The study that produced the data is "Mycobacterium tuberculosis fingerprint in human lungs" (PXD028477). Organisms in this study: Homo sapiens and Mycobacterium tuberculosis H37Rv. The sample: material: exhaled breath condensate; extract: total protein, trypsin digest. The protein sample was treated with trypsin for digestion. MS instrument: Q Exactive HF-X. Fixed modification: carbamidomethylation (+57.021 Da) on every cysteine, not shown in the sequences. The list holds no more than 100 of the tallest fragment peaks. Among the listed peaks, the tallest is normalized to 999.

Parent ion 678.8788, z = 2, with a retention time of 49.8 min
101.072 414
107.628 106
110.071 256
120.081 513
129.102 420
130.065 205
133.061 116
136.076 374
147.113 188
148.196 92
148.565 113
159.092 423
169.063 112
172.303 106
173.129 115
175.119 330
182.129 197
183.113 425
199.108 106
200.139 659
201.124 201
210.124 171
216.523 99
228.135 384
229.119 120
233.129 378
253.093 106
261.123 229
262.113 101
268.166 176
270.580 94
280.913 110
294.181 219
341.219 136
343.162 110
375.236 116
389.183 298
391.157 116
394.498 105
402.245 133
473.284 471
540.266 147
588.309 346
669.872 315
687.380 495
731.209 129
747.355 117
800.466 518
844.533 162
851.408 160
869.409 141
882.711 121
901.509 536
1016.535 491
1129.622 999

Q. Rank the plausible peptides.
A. {"QVLDTLVDAGVAR": "secure"}

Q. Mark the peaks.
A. 101.072 is a1, 175.119 is y1, 200.139 is a2, 201.124 is int LD-CO, 210.124 is b2-H2O, 228.135 is b2, 229.119 is int LD, 341.219 is b3, 343.162 is int VDAG, 402.245 is y4, 473.284 is y5, 540.266 is b5-NH3, 588.309 is y6, 669.872 is prec-H2O++, 687.380 is y7, 800.466 is y8, 901.509 is y9, 1016.535 is y10, 1129.622 is y11